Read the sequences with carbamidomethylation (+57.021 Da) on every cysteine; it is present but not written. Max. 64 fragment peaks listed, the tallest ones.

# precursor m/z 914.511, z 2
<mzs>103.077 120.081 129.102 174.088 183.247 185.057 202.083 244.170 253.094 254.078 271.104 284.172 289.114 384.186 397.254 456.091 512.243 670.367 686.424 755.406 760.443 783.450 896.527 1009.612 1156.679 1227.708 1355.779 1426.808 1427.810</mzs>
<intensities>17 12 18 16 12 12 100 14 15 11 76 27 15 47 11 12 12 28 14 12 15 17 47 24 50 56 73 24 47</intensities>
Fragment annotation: imm. F at 120.081, y1-H2O at 129.102, a2 at 174.088, b2-NH3 at 185.057, b2 at 202.083, b3-H2O at 271.104, y2 at 284.172, b3 at 289.114, b4-H2O at 384.186, y3 at 397.254, b6-H2O at 512.243, y5 at 670.367, y6 at 783.450, y7 at 896.527, y8 at 1009.612, y9 at 1156.679, y10 at 1227.708, y12 at 1355.779, y13 at 1426.808
Hits: {"NSSLAGAAFLLLCLLHK": "99%"}
Molecular formula: C83H138N22O22S; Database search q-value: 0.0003; Measured neutral mass: 1827.007 Da

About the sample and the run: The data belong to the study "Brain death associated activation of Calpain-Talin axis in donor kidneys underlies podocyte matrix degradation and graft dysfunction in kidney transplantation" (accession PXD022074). The origin of the sample is Homo sapiens. Recorded for this sample: run type: fraction series; material: kidney cortex biopsy, pooled; fraction: gel slice 12. Digestion of the proteins employed trypsin. Note that the instrument was Q Exactive HF.